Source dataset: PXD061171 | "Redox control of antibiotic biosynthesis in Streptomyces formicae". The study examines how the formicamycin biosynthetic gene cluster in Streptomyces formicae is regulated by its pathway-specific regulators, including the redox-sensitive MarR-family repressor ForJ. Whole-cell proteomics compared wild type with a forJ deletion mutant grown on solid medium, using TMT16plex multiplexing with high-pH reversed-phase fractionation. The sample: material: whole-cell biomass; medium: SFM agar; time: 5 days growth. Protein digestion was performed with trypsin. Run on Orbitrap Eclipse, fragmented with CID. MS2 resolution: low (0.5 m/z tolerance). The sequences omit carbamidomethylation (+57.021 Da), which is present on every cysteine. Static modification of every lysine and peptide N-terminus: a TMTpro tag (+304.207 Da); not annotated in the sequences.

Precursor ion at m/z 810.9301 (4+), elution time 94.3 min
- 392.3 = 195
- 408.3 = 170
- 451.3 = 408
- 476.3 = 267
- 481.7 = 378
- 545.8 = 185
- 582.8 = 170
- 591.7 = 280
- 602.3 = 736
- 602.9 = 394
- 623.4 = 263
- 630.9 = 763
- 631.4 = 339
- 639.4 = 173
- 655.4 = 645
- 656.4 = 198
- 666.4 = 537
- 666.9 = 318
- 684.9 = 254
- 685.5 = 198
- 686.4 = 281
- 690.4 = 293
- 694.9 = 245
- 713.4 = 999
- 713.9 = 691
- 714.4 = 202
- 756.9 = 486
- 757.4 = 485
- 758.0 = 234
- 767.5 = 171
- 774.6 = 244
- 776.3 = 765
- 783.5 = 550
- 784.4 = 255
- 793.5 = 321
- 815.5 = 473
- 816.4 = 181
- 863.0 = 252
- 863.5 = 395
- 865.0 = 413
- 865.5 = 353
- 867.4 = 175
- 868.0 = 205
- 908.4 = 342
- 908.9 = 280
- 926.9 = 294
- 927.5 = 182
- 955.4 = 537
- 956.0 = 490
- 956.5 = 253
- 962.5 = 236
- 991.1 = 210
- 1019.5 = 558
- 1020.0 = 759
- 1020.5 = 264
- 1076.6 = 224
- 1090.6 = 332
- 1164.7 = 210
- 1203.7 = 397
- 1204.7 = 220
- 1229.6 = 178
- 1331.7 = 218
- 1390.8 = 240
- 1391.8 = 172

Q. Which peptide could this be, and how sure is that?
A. GNPLEFQLGAGQVISGWDQGVQGM(ox)K
Posterior probability: 0.99

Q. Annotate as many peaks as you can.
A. y1 (451.3) | y3 (655.4) | y4 (783.5) | y4(2+) (392.3) | y9(2+) (684.9) | y10(2+) (713.4) | y11(2+) (756.9) | y13(2+) (863.0) | y14(2+) (926.9) | y15(2+) (955.4) | y16(2+) (991.1) | y17(2+) (1019.5) | y18(2+) (1076.6) | b2 (476.3) | b4 (686.4) | b5 (815.5) | b5(2+) (408.3) | b6 (962.5) | b7 (1090.6) | b8 (1203.7) | b10 (1331.7) | b11(2+) (694.9) | b14(2+) (865.0) | b15(2+) (908.4) | b21(2+) (1229.6) | y8-18 (1164.7) | y3 M+1 (656.4) | y4 M+1 (784.4) | b5 M+1 (816.4) | b8 M+1 (1204.7)

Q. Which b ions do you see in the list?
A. b2, b4, b5, b6, b7, b8, b10, b11, b14, b15 and b21.

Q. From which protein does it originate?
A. Peptidyl-prolyl cis-trans isomerase (KY5_1440c, A0A291Q4K1), residues 60 to 84.

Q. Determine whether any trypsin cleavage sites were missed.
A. None.